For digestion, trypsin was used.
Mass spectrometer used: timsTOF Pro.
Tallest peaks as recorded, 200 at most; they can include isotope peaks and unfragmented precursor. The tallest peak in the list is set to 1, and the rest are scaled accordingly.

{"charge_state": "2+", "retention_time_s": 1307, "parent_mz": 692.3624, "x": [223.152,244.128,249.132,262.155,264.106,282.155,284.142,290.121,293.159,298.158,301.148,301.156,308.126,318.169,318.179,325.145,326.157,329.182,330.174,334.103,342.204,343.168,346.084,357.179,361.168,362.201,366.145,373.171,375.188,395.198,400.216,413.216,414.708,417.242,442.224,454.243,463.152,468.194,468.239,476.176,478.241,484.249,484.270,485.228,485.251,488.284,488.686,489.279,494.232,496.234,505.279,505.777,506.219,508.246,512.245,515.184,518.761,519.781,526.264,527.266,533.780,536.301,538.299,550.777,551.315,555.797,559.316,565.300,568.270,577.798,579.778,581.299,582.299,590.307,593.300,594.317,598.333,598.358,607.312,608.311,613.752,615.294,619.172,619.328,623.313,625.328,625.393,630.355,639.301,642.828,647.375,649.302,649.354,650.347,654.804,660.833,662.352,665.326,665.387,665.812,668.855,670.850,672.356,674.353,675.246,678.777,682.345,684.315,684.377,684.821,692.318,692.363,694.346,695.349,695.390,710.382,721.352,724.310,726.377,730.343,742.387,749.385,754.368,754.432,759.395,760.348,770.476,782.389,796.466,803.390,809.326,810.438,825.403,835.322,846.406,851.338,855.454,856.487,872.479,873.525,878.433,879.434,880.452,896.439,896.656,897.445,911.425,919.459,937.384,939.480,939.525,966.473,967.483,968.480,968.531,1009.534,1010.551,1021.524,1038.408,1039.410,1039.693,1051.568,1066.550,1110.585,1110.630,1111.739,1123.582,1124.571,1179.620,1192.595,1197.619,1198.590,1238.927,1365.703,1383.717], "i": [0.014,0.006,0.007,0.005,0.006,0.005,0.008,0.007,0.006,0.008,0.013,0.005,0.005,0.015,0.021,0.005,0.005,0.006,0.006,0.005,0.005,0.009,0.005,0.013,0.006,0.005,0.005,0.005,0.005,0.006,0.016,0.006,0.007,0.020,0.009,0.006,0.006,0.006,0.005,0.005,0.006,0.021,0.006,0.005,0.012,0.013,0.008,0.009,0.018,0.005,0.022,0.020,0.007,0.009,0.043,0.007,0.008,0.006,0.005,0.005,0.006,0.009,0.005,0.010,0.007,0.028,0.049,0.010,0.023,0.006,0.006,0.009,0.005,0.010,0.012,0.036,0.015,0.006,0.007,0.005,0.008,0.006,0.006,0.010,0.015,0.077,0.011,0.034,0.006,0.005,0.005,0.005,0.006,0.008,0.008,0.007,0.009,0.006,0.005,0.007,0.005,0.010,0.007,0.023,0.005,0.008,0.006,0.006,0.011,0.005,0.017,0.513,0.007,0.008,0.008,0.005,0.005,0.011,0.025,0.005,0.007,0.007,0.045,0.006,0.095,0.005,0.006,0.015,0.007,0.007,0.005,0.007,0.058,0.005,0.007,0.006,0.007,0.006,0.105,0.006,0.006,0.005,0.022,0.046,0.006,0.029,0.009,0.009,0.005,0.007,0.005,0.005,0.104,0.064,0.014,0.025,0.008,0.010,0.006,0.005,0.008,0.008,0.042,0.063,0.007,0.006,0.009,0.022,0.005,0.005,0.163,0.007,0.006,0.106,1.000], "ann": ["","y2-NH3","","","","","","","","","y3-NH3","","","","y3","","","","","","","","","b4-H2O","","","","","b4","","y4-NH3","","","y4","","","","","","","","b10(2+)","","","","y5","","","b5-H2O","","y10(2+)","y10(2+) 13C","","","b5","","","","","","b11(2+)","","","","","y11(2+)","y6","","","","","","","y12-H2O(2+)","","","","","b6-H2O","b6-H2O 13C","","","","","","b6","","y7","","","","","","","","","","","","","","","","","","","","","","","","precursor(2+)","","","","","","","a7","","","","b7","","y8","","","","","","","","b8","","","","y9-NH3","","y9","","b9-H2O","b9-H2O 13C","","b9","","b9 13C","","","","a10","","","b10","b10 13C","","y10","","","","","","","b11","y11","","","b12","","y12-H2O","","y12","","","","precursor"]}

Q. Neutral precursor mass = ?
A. The calculation (m/z − 1.00728) × 2 returns 1382.710 Da.

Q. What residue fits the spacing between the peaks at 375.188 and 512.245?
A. Observed difference: 137.057. Matching residue: histidine (H). Residue mass: 137.059.

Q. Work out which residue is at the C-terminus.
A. Lysine (K)

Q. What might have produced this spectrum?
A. SVSTHLEAAAVGNK (prob. 99%)

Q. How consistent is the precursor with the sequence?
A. m/z (calc) = 692.3650; error = -3.7 ppm.

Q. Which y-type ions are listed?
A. y3, y4, y5, y6, y7, y8, y9, y10, y11 and y12.